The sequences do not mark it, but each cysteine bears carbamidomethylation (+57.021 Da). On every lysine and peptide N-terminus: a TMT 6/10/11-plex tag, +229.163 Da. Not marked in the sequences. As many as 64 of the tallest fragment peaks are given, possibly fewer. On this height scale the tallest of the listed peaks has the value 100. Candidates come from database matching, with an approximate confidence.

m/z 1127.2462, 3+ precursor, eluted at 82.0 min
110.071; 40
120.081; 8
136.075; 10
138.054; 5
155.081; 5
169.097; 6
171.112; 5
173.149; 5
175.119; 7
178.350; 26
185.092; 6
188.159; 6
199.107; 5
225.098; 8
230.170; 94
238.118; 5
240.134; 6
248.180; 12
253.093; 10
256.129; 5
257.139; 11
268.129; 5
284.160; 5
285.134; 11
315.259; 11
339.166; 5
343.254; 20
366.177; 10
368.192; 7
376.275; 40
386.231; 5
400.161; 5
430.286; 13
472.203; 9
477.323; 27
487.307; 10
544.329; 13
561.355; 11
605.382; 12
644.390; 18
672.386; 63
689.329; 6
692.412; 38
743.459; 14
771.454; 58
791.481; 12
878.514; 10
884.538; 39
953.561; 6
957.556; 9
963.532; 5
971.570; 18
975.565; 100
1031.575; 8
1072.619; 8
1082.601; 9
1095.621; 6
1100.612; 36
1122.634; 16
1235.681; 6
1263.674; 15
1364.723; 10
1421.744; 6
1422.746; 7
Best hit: LSGGQVLSEYTGPTSADLDHFPSVSQTK
How sure: 0.99
Modified residues: only the fixed ones | Chemical formula: C143[13C]8H237N35[15N]2O50 | Backbone bonds with an ion: 20 of 27 | Source protein: E3 ubiquitin-protein ligase RNF169 (RNF169, Q8NCN4) | Location: 484-511 | Precursor neutral mass: 3378.717 Da | Residues whose order the peaks leave open: P13-H20
Identified fragments:
376.275	y1
477.323	y2
605.382	y3
692.412	y4
791.481	y5
878.514	y6
975.565	y7
1122.634	y8
343.254	b1
430.286	b2
487.307	b3
544.329	b4
672.386	b5
771.454	b6
884.538	b7
971.570	b8
1100.612	b9
1263.674	b10
1364.723	b11
1421.744	b12
957.556	y7-H2O
953.561	b8-H2O
1082.601	b9-H2O
315.259	a1
644.390	a5
743.459	a6
1072.619	a9
1235.681	a10
155.081	internal-GP
171.112	internal-PT-CO
185.092	internal-PS
199.107	internal-PT
225.098	internal-DH-CO
238.118	internal-TGP-H2O
253.093	internal-DH
256.129	internal-TGP
257.139	internal-HF-CO
284.160	internal-PSV
285.134	internal-HF
366.177	internal-LDH
400.161	internal-DHF
472.203	internal-PTSAD
110.071	H immonium
120.081	F immonium
136.075	Y immonium
230.170	intact tag
1422.746	b12 M+1

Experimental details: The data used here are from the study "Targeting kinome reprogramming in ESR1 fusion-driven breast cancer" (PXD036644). Species in the dataset: Homo sapiens and Mus musculus. Sample conditions: material: patient-derived xenograft tumor; clinical group: ER-positive breast cancer; fraction: 04. Proteolysis was carried out with trypsin. Which instrument and fragmentation? LTQ Orbitrap and HCD.